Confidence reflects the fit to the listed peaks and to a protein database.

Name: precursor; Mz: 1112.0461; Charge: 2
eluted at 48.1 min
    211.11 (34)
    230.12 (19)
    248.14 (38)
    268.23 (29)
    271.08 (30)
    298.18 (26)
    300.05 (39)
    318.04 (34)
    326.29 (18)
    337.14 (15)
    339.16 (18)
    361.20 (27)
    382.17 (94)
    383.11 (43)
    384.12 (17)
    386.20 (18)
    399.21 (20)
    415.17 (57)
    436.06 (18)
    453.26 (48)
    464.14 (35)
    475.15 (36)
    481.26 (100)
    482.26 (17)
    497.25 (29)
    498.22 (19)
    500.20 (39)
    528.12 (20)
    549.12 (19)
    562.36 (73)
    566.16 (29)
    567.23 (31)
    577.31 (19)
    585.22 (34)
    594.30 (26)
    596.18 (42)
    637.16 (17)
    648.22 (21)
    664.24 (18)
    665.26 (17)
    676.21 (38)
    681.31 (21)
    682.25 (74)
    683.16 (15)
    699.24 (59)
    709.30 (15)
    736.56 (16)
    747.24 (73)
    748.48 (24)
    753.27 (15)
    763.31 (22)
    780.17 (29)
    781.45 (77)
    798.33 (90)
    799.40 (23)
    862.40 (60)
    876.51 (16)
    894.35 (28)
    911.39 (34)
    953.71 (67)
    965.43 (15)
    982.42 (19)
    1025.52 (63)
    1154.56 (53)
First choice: TTDPLGNVLASEYDANSNLTK (99%)
PTMs: none
Elemental formula: C94H151N25O37
Explained intensity: 53%
Protein match: tRNA nuclease WapA (wapA, Q07833)
Residues: 1710-1730
Taxon: Bacillus subtilis
Precursor neutral mass: 2222.078 Da
Order not fixed by the main ion series: T1-D3, T20-K21
Peak labels: [(798.33, "b8"), (682.25, "b7-NH3"), (562.36, "y5"), (747.24, "y7"), (953.71, "y18 2+"), (1025.52, "y9"), (862.40, "y8"), (699.24, "b7"), (415.17, "b4"), (1154.56, "y10"), (500.20, "a5"), (300.05, "b3-H2O"), (248.14, "y2"), (676.21, "y6"), (475.15, "y4"), (585.22, "b6"), (911.39, "b9"), (318.04, "b3"), (567.23, "b6-H2O"), (894.35, "b9-NH3"), (361.20, "y3"), (799.40, "b8 iso1"), (681.31, "b7-H2O"), (528.12, "b5"), (230.12, "y2-H2O"), (982.42, "b10"), (965.43, "b10-NH3"), (683.16, "b7-NH3 iso1")]

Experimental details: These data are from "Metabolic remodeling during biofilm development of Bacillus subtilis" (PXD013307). Organism(s): Bacillus subtilis subsp. subtilis NCIB 3610 = ATCC 6051 = DSM 10. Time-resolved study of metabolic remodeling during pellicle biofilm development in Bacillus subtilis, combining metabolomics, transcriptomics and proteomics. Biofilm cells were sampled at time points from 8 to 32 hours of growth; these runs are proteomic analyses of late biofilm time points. Sample conditions: strain: NCIB 3610; material: pellicle biofilm cells; time: 32 h. Digested with trypsin. How were the ions fragmented? By HCD. Low-resolution MS/MS; allow 0.5 m/z on fragment masses.